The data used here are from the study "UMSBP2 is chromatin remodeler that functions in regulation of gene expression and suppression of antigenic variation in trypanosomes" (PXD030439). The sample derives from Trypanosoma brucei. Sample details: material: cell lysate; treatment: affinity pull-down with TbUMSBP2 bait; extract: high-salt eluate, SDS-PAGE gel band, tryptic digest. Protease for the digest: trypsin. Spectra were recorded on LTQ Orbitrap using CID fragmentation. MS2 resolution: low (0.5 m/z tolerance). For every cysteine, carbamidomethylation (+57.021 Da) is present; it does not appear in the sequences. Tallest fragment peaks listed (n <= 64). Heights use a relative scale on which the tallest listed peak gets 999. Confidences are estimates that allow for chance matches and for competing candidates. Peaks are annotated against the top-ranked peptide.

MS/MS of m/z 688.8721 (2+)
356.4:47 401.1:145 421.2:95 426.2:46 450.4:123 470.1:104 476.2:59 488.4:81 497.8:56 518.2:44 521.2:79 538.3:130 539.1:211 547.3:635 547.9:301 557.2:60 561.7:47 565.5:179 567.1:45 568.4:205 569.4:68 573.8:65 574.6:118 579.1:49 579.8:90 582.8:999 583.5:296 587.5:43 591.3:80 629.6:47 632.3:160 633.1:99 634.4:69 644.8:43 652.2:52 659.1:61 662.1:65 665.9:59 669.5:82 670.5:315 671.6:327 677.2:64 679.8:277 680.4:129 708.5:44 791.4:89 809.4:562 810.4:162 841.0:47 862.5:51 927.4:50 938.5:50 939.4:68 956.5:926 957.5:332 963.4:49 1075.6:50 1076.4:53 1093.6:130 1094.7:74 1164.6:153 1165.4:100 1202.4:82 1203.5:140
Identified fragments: y3 +FKR (450.4), y5 +EE (708.5), y6 +T (809.4), y7 +F (956.5), y8 +H (1093.6), y8^2 (547.3), y9 +A (1164.6), y9^2 (582.8), y10^2 +V (632.3), b4 (421.2), b5 +F (568.4), b8 +TEE (927.4), y6-H2O (791.4), y7-H2O (938.5), y7-NH3 (939.4), y8-H2O (1075.6), precursor-H2O^2 (679.8), b5 M+1 (569.4), y6 M+1 (810.4), y7 M+1 (957.5), y8 M+1 (1094.7), y9 M+1 (1165.4)
Potential peptides:
- LVAHFTEEFKR, 0.99
Elemental formula: C64H97N17O17
Mass error: +3.5 ppm
Share of listed intensity explained: 56%
Neutral mass: 1375.730 Da
Order taken from the database: F9-R11